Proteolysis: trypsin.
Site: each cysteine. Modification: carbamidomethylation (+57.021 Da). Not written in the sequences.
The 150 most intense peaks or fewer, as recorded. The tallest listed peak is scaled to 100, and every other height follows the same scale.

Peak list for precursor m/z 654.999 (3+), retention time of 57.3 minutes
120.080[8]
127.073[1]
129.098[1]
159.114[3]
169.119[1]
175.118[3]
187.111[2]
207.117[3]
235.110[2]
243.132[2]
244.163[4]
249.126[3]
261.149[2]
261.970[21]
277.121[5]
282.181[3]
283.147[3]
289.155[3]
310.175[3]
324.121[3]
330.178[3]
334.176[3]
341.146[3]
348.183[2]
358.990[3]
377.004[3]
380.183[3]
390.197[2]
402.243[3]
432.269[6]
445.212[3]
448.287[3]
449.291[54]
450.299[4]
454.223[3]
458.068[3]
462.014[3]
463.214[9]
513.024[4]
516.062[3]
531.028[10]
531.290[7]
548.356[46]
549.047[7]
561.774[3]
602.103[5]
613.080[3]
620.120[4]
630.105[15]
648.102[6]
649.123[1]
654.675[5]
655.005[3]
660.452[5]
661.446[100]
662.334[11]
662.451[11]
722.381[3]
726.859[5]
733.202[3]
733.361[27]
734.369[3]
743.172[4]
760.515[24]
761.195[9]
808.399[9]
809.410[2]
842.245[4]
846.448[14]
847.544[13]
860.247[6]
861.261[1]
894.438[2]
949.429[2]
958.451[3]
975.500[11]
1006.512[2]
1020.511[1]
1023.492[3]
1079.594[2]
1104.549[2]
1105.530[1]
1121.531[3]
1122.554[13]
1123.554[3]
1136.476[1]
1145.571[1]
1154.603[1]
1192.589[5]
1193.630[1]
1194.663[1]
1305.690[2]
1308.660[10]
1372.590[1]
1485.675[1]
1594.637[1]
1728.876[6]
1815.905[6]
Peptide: FSLYFLAYEDKNDIPK
Certainty: 90%
Other candidates: nothing close
Share of listed intensity explained: 9%; Cleavages seen: 8 of 15
Marked peaks:
* 808.399 = y_13²⁺
* 120.080 = imm F
* 1728.876 = y_14
* 1815.905 = y_15
* 1192.589 = y_10
* 726.859 = y_12²⁺
* 244.163 = y_2
* 1121.531 = y_9
* 330.178 = b_3-H2O
* 207.117 = a_2
* 235.110 = b_2
* 1305.690 = y_11